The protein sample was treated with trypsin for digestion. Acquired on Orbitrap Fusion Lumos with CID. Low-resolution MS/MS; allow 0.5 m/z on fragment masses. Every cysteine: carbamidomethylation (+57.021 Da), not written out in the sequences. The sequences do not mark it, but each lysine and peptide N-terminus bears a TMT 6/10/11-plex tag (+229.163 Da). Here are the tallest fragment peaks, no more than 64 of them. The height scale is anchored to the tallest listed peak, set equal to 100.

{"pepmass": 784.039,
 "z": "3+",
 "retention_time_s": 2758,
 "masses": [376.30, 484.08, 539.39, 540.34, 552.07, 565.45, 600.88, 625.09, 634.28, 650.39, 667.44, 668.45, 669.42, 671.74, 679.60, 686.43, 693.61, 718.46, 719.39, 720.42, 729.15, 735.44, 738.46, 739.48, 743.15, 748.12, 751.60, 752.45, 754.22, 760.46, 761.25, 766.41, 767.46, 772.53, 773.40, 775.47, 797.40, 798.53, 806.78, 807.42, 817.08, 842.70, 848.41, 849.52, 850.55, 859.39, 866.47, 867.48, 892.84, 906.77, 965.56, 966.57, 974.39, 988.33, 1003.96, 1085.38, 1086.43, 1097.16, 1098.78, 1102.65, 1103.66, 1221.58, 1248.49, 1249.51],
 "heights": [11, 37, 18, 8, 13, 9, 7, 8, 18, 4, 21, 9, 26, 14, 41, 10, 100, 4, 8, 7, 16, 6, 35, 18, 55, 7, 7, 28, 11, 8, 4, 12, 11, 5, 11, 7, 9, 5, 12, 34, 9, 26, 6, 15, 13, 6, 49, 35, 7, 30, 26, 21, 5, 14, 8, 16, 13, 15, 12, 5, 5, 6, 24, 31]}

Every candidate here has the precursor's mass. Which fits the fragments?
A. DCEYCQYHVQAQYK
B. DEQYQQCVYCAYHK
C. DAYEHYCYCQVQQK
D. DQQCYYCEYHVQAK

A, DCEYCQYHVQAQYK. b and y ions that find a matching peak: 20 for A, 4 for B, 5 for C and 8 for D.

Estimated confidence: 0.99
Labelled peaks:
y1 376.30
y2 539.39
y2 iso1 540.34
y7++ 552.07
b3 634.28
y3-NH3 650.39
y3 667.44
y3 iso1 668.45
y13+++ 669.42
b8++ 693.61
y4 738.46
y4 iso1 739.48
b9++ 743.15
b4 797.40
b4 iso1 798.53
b10++ 806.78
b11++ 842.70
y5-H2O 848.41
y5-NH3 849.52
y11++ 859.39
y5 866.47
b12++ 906.77
y6 965.56
b13++ 988.33
y13++ 1003.96
b6 1085.38
b6 iso1 1086.43
y7 1102.65
y7 iso1 1103.66
b7 1248.49